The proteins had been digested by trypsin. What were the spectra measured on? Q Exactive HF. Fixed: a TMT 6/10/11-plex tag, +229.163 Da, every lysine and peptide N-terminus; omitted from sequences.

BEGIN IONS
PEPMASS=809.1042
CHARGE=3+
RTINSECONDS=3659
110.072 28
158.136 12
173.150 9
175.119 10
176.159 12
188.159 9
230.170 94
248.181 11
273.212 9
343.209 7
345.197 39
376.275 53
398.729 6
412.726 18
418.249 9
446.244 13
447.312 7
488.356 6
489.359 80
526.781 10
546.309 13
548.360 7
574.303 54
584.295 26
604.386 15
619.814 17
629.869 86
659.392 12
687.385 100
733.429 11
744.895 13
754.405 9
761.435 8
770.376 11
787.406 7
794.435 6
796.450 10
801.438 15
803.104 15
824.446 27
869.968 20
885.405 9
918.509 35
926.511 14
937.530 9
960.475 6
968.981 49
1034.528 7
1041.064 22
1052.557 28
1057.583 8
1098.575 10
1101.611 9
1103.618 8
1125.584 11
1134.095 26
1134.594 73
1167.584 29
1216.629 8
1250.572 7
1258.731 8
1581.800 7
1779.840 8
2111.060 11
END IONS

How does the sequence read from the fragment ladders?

The neutral mass calculated from the precursor m/z 809.1042 and charge 3+ is 2424.291 Da.

y series, read from the C-terminus, starting from water plus a proton (19.018):
y1 376.275: +357.257 = K(+229.16)
y2 489.359: +113.084 = L/I
y3 604.386: +115.027 = D
y4 733.429: +129.043 = E
y6 918.509: +185.080 = a gap that may be A + N, or G + Q (this step gives no order)
y? 1258.731: +340.222 = a gap that this step does not resolve
From the last y ion to the whole peptide (MH+): 1166.57 = a gap that this step does not resolve

The b series is read from the N-terminus and starts from a proton (1.007):
b1 345.197: +344.190 = D with the terminal +229.16
b2 446.244: +101.047 = T
b3 574.303: +128.059 = Q
b4 687.385: +113.082 = L/I
b5 824.446: +137.061 = H
b6 937.530: +113.084 = L/I
b7 1052.557: +115.027 = D
b8 1167.584: +115.027 = D

Together the steps give DTQLHLDD<gap 340.222><gap 185.080>EDLK, with each open stretch written as its mass. Any L could be I.

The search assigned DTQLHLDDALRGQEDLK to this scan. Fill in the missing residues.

The gap of 340.222 is ALR, calculated 340.222.
The gap of 185.080 is GQ, calculated 185.080.
The peptide's calculated mass is 2424.301 Da.

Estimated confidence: 0.99
Assigned peaks: 376.275 y1 | 489.359 y2 | 604.386 y3 | 733.429 y4 | 918.509 y6 | 1258.731 y9 | 629.869 y9²⁺ | 744.895 y11²⁺ | 801.438 y12²⁺ | 869.968 y13²⁺ | 926.511 y14²⁺ | 1041.064 y16²⁺ | 345.197 b1 | 446.244 b2 | 574.303 b3 | 687.385 b4 | 824.446 b5 | 412.726 b5²⁺ | 937.530 b6 | 1052.557 b7 | 526.781 b7²⁺ | 1167.584 b8 | 584.295 b8²⁺ | 619.814 b9²⁺ | 754.405 b11²⁺ | 968.981 b15²⁺ | 1057.583 y7-NH3 | 960.475 b15-NH3²⁺ | 418.249 a2 | 546.309 a3 | 659.392 a4 | 796.450 a5 | 803.104 prec-H2O³⁺ | 110.072 H immonium | 230.170 cleaved tag